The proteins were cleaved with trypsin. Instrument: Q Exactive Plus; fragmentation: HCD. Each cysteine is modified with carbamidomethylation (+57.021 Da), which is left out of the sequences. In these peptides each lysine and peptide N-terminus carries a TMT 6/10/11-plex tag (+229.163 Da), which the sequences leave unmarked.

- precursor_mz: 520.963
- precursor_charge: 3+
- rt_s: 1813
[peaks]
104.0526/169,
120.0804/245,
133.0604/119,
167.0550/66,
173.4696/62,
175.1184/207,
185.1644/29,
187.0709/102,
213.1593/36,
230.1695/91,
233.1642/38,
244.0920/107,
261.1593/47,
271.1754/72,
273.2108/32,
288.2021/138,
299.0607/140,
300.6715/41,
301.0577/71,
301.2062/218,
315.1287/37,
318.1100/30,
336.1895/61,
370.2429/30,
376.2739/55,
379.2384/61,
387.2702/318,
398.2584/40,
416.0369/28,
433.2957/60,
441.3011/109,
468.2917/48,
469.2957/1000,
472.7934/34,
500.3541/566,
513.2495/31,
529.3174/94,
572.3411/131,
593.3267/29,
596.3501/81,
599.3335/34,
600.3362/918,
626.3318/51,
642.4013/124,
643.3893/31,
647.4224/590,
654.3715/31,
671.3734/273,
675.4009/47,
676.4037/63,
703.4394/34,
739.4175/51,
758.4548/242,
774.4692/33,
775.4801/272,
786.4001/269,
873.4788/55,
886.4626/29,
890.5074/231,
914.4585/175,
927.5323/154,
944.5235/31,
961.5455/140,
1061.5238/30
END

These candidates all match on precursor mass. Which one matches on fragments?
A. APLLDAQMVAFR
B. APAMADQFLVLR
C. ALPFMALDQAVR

It is B, APAMADQFLVLR. Compare the matched b and y ions: 3 for A, 16 for B and 2 for C.

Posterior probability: 99%
Peak annotations: 104.0526 [imm(M)]; 120.0804 [imm(F)]; 175.1184 [y1]; 185.1644 [int(LV-CO)]; 187.0709 [int(AD)]; 213.1593 [int(LV)]; 230.1695 [whole tag]; 233.1642 [int(FL-CO)]; 244.0920 [int(DQ)]; 261.1593 [int(FL)]; 271.1754 [y2-NH3]; 273.2108 [a1]; 288.2021 [y2]; 301.2062 [b1]; 315.1287 [int(ADQ)]; 318.1100 [int(MAD)]; 370.2429 [y3-NH3]; 387.2702 [y3]; 398.2584 [b2]; 441.3011 [a3]; 469.2957 [b3]; 500.3541 [y4]; 572.3411 [a4]; 600.3362 [b4]; 647.4224 [y5]; 671.3734 [b5]; 758.4548 [y6-NH3]; 775.4801 [y6]; 786.4001 [b6]; 873.4788 [y7-NH3]; 886.4626 [a7]; 890.5074 [y7]; 914.4585 [b7]; 944.5235 [y8-NH3]; 961.5455 [y8]; 1061.5238 [b8]